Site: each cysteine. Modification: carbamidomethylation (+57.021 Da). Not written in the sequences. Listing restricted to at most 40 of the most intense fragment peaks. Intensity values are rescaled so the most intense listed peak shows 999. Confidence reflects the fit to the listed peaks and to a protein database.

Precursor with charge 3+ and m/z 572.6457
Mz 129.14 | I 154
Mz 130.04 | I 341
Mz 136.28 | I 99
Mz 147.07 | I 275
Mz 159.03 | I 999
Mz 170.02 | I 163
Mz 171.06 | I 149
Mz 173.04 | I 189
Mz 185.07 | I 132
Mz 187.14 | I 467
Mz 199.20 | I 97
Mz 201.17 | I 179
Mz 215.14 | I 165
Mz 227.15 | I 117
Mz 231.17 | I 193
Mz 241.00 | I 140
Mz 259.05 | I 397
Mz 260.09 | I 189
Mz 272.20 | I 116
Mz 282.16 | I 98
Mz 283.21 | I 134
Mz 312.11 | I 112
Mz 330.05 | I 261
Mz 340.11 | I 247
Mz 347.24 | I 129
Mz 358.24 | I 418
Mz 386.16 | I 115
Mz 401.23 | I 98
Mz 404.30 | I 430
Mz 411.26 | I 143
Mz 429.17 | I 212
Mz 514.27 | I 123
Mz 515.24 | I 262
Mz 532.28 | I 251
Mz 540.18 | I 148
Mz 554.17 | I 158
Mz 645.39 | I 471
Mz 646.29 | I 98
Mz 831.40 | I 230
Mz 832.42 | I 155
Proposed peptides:
#1 EEVVTIDVWLQGSLK - 0.99
PTMs: none; Chemical formula: C78H126N18O25; Monoisotopic mass: 1714.9142 Da; Error: +0.7 ppm; Cleavages seen: 8 of 14
Annotated peaks:
ion	m/z
y1	147.07
y3	347.24
y4	404.30
y5	532.28
y6	645.39
y7	831.40
b2	259.05
b3	358.24
y4-H2O	386.16
y5-NH3	515.24
b2-H2O	241.00
b3-H2O	340.11
b5-H2O	540.18
a4	429.17
y1-NH3 or b2^2	130.04
y5-H2O or y9-H2O^2	514.27
W immonium	159.03
y6+i	646.29
y7+i	832.42

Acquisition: Taxon: Rattus norvegicus. Experimental condition: material: cortical neuron lysate; time: 7 days in vitro; extract: GST-14-3-3 epsilon pull-down. Digest: trypsin. Measured on Orbitrap Fusion. Expect fragment mass errors of up to 0.5 m/z.